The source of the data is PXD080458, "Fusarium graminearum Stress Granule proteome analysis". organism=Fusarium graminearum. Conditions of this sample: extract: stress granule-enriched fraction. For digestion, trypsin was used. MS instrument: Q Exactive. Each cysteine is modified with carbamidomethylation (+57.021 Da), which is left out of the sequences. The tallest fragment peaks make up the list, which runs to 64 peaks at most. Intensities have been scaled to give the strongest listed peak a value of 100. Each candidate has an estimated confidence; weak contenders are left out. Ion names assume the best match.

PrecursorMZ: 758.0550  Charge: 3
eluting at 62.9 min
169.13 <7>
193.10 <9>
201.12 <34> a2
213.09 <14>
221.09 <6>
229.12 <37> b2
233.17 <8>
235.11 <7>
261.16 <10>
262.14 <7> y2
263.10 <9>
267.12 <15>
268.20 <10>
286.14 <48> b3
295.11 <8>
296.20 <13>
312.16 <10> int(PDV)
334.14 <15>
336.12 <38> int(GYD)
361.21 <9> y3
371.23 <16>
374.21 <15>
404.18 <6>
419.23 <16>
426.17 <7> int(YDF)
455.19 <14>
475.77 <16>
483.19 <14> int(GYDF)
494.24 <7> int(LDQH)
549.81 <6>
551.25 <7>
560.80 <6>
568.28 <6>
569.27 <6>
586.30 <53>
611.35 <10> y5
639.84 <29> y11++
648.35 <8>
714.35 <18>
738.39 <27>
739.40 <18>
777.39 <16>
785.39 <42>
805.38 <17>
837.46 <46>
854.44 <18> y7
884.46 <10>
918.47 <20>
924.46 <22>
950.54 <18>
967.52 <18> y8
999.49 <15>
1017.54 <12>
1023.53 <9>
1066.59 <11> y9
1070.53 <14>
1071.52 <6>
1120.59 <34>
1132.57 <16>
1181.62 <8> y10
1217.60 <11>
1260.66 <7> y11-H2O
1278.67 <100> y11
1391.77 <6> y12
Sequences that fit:
1. VEGIGYDFIPDVLDQHIVDK - 99%
Matched intensity: 38%
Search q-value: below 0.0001
Protein: Cystathionine beta-synthase (FUG_LOCUS323920, A0A4E9E9I7)
Residues: 242-261
Protein's organism: Gibberella zeae
Order taken from the database: V1-E2, I4-F8, D14-Q15, H16-I17, D19-K20